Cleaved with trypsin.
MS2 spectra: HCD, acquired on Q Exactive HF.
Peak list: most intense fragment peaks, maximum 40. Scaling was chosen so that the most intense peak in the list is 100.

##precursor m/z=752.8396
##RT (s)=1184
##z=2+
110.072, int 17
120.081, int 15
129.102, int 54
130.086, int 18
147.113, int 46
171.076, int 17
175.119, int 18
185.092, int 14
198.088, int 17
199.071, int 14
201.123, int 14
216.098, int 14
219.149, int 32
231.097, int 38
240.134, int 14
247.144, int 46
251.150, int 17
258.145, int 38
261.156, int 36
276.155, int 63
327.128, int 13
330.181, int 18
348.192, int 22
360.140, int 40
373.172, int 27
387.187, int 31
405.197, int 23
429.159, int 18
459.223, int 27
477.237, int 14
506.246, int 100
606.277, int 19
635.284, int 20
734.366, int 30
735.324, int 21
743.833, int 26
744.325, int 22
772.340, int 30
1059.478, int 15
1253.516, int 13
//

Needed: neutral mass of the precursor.
The value is 1503.665 Da, the product of (m/z − 1.00728) and 2.

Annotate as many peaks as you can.
147.113 (y1), 261.156 (y2), 635.284 (y5), 772.340 (y6), 216.098 (b2), 129.102 (y1-H2O), 130.086 (y1-NH3), 373.172 (y3-NH3), 198.088 (b2-H2O), 199.071 (b2-NH3), 327.128 (b3-H2O), 429.159 (b4-NH3), 743.833 (precursor-H2O++), 744.325 (precursor-NH3++), 110.072 (Imm-H)

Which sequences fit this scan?
- QSETSTVHNMENK (0.99)

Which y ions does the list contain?
y1, y2, y5 and y6.

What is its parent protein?
HMG box domain-containing protein (penr-1, O16487, Caenorhabditis elegans), residues 90 to 102.

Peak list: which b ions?
b2.

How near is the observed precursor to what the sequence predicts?
Taking 752.8385 as the calculated m/z, the error equals +1.5 ppm.